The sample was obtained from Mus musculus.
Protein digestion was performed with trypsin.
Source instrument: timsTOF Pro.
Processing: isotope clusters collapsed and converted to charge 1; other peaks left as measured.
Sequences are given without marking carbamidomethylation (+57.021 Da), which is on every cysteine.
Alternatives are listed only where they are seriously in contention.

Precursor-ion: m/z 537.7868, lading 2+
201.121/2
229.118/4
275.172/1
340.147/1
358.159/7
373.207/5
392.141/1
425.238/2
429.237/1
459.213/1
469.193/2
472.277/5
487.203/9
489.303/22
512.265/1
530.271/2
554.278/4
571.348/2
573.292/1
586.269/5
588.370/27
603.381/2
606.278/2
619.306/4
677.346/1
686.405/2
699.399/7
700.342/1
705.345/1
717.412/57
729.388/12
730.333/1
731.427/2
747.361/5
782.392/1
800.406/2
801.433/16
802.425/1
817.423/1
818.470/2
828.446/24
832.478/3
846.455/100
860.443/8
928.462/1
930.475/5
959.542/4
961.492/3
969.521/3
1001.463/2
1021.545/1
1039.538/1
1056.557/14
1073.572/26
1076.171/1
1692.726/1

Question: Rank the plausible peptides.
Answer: {"DLEEVK(+86.04)QK": "high, 90%"}

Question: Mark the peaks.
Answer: y6 at 846.455, y5 at 717.412, y4 at 588.370, y6-H2O at 828.446, y3 at 489.303, b4 at 487.203, b3 at 358.159, y5-H2O at 699.399, b5 at 586.269, y3-NH3 at 472.277, b2 at 229.118, y7 at 959.542, b6 at 800.406, b4-H2O at 469.193, a2 at 201.121, y4-NH3 at 571.348, b7 at 928.462, b6-H2O at 782.392, y2 at 275.172, b3-H2O at 340.147

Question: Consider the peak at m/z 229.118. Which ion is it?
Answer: m/z 229.118 = b2; the first 2 residues (DL), charge 1+.

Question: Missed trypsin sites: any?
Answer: There are none.